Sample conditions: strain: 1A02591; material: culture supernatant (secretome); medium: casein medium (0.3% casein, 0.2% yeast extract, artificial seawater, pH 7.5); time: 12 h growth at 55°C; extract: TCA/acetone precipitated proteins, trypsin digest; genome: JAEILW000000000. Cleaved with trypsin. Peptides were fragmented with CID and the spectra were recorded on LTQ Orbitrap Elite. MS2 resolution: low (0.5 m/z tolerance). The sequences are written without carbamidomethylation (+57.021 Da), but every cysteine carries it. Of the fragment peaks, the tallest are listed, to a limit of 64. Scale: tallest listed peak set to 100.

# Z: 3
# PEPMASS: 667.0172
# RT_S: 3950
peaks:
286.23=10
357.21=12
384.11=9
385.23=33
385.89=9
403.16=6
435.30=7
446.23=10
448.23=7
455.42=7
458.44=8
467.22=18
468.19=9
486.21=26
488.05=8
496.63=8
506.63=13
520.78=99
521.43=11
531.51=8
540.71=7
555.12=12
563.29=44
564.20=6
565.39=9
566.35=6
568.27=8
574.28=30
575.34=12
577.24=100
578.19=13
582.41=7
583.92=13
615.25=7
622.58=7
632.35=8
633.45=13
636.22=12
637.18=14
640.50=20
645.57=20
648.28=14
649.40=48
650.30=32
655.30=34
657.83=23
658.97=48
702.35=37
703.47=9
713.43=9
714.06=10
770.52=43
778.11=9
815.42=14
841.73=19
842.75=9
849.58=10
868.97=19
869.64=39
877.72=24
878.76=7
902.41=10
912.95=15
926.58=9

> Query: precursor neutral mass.
Neutral mass = 3 × (m/z − 1.00728) = 1998.030 Da.

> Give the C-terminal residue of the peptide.
Residue: arginine (R).

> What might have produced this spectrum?
  RNPVPPFTTSSLQQEAAR - firm

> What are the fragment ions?
y4 = 446.23, b8(2+) = 455.42, b4 = 467.22, y5 = 574.28, y5 M+1 = 575.34, b12-H2O(2+) = 640.50, b12(2+) = 649.40, y6 = 702.35, y6 M+1 = 703.47, b13(2+) = 713.43, y7 = 815.42, b16(2+) = 877.72, y8 = 902.41, b17(2+) or y17-H2O(2+) = 912.95

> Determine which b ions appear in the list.
b4, b8, b12, b13 and b16.

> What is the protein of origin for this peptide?
DNA topoisomerase 1 (topA, A0A7V9Z4R7), residues 248 to 265.

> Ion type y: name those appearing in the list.
y4, y5, y6, y7 and y8.

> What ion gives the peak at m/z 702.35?
m/z 702.35 is identified as y6, representing the last 6 residues (QQEAAR), charge 1+.